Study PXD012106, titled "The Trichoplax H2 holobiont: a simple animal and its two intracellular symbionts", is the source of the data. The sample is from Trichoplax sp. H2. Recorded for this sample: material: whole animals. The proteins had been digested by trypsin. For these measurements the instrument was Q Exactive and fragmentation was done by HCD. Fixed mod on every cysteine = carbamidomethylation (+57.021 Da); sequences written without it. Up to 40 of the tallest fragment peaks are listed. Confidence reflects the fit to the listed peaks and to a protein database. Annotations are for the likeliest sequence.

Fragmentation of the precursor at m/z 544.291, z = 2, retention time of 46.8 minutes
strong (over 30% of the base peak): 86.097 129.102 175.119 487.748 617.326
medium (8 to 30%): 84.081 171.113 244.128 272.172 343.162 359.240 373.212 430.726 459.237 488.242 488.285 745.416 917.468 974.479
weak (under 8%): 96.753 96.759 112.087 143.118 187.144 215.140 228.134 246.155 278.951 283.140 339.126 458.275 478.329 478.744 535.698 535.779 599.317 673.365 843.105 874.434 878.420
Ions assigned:
ion	m/z
y(1)+ +R	175.119
y(2)+ +A	246.155
y(3)+ +L	359.240
y(4)+ +E	488.285
y(5)+ +E	617.326
y(6)+ +K	745.416
y(6)++	373.212
y(7)++ +D	430.726
y(8)+ +G	917.468
y(8)++	459.237
y(9)+ +G	974.479
y(9)++	487.748
b(2)+ +LG	171.113
b(3)+ +G	228.134
b(4)+ +D	343.162
y(5)-H2O+	599.317
y(9)-H2O++	478.744
a(2)+	143.118
p-NH3++	535.779
internal DK	244.128
immonium K-NH3	84.081
immonium L/I	86.097
immonium R-NH3	112.087
Top hit: LGGDKEELAR
Chance of being right: 0.99
Mods: none
Theoretical neutral mass: 1086.5669 Da
Matched intensity: 79%
Backbone bonds with an ion: 9 of 9
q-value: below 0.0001
Precursor neutral mass: 1086.567 Da
Order not fixed by the main ion series: none